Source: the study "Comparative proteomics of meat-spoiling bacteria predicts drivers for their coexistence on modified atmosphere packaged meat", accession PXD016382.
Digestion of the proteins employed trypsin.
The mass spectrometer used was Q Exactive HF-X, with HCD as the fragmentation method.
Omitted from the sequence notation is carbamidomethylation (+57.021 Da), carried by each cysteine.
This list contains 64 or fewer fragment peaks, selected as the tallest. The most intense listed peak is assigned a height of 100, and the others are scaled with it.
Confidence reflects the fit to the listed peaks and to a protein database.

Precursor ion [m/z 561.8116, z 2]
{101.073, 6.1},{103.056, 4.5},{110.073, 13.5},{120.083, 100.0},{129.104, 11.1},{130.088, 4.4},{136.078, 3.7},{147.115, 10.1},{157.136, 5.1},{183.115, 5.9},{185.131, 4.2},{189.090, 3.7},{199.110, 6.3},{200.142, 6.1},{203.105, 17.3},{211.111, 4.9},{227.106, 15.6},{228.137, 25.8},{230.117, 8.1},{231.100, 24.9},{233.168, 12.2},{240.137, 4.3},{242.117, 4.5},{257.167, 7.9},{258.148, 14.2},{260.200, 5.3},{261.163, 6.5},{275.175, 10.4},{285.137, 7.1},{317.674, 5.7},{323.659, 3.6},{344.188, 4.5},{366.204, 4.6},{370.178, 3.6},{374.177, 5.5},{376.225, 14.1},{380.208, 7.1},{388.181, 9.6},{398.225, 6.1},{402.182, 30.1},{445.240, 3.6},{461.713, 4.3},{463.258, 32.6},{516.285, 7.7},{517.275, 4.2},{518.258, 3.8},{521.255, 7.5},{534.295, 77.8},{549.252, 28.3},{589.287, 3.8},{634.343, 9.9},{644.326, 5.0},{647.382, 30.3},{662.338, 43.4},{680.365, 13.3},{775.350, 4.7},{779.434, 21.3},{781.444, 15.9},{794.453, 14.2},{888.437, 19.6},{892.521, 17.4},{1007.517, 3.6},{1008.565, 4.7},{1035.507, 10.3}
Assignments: y5 = 680.365, y6 +V = 779.434, y7 +I = 892.521, b2 +TE = 231.100, b3 +I = 344.188, a2 = 203.105, immonium F = 120.083
Interpretation: TEIVNFMIR (confidence 90%)
PTMs: none
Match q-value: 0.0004
Protein: DUF1002 domain-containing protein (RAK27_13535, A0AAW9JYH9)
Position in protein: 249-257
Taxon: Carnobacterium maltaromaticum
Neutral mass: 1121.609 Da
Residues whose order the peaks leave open: T1-E2, N5-R9